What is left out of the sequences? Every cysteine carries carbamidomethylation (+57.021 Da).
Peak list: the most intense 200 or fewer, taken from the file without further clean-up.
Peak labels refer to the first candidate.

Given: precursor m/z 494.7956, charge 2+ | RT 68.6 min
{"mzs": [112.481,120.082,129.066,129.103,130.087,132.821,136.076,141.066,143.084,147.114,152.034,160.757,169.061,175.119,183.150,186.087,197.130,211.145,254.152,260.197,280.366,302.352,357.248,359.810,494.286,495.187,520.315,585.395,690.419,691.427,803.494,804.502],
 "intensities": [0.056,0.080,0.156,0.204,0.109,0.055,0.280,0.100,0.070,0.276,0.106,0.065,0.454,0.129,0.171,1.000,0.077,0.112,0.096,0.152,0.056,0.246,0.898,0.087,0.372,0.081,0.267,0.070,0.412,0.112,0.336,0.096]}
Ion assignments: 147.114 [y1 +K] | 260.197 [y2 +I] | 357.248 [y3 +P] | 520.315 [y4 +Y] | 690.419 [y6 +GI] | 803.494 [y7 +I] | 186.087 [b2 +GQ] | 129.103 [y1-H2O] | 130.087 [y1-NH3] | 169.061 [b2-NH3] | 183.150 [int. PI-CO] | 211.145 [int. PI] | 136.076 [imm. Y] | 691.427 [y6 13C] | 804.502 [y7 13C]
Possible identities:
1) GQIGIYPIK (secure, 99%)
Molecular formula: C47H77N11O12 | Theoretical neutral mass: 987.5753 Da | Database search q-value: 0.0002 | From protein: Protein transport protein SEC61 (SEC61, P32915) | Taxon: Saccharomyces cerevisiae | Neutral mass: 987.577 Da

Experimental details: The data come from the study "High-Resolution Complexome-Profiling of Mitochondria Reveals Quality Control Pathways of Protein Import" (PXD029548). The sample derives from Saccharomyces cerevisiae. The sample: material: isolated mitochondria; extract: digitonin-solubilised protein complexes, blue native gel slice; fraction: gel slice 113. Cleaved with trypsin. The spectra were recorded on Orbitrap Exploris 480.